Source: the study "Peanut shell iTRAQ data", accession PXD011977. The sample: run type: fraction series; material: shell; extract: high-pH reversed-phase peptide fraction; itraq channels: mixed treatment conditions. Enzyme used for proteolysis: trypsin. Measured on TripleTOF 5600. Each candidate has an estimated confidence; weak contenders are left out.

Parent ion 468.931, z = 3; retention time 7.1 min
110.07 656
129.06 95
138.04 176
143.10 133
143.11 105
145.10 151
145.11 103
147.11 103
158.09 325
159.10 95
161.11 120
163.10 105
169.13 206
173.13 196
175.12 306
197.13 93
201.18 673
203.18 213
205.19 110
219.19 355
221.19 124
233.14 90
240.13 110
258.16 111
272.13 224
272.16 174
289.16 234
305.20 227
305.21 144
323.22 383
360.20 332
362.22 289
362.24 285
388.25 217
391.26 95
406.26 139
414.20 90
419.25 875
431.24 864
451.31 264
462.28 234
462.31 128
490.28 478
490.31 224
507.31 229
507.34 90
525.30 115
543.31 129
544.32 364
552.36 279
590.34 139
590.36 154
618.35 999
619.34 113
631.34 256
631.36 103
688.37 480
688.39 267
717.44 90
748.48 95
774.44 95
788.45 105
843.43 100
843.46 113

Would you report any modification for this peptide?
Yes: an iTRAQ 8-plex tag on the N-terminus.

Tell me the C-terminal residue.
Arginine, symbol R.

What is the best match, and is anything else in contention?
[iTRAQ8plex]-GGAQVGSIAAGGR (very strong, 99%)

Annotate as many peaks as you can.
129.06 internal GA; 158.09 y1-17; 175.12 y1; 272.13 y3-17; 272.16 internal SIA; 289.16 y3; 305.21 whole tag; 360.20 y4; 362.24 b1; 391.26 a2; 414.20 y5-17; 419.25 b2; 431.24 y5; 490.28 b3; 544.32 y6; 590.36 a4; 618.35 b4; 631.34 y7; 688.37 y8; 774.44 b6; 843.46 b7-18

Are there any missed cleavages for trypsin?
Count: 0.

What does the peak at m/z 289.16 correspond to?
That's y3 at m/z 289.16, in other words the last 3 residues (GGR), charge 1+.

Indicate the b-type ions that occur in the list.
b1, b2, b3, b4 and b6.